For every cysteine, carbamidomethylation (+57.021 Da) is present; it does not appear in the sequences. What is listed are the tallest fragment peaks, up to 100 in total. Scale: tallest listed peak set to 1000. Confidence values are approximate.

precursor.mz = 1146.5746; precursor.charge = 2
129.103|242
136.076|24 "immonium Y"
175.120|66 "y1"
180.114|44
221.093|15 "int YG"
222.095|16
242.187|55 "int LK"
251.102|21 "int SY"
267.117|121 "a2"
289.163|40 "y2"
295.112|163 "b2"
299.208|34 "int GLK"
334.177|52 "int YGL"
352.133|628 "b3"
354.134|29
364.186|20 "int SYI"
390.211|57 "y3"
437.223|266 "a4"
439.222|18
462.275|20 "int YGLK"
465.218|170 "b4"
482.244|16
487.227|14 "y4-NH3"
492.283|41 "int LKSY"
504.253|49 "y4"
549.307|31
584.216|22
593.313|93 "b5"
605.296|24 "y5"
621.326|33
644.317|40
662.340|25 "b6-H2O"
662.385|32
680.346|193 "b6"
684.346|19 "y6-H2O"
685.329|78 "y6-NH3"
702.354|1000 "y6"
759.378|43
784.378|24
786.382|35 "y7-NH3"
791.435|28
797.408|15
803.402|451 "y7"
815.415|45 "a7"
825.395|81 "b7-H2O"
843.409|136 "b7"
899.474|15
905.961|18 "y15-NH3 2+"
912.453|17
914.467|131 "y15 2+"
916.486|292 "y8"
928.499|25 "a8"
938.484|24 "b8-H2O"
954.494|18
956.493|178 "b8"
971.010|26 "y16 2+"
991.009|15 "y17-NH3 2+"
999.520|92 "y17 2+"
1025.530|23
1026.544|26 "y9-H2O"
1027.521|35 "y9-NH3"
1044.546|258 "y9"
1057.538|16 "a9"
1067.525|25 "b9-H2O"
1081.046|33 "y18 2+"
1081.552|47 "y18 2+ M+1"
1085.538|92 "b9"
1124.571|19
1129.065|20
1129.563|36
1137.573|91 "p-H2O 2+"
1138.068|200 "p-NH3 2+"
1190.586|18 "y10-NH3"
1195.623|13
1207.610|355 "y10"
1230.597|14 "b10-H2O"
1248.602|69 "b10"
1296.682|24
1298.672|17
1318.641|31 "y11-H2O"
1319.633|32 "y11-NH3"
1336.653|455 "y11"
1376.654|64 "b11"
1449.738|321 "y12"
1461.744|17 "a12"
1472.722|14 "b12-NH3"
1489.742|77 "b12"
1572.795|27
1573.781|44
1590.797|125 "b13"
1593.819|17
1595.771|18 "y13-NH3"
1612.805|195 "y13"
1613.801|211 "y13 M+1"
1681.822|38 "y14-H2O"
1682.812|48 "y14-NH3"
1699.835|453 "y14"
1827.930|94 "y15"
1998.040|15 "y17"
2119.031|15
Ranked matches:
- MYGLKSYIEYQLTPTNTNR: confident, 99%
Mods: none
Chemical formula: C102H158N26O32S
Precursor mass error: +3.9 ppm
Protein's organism: Homo sapiens
Order not shown by the fragments: none

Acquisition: In terms of species, the sample is from Homo sapiens. Protease used: trypsin. Acquired with HCD fragmentation.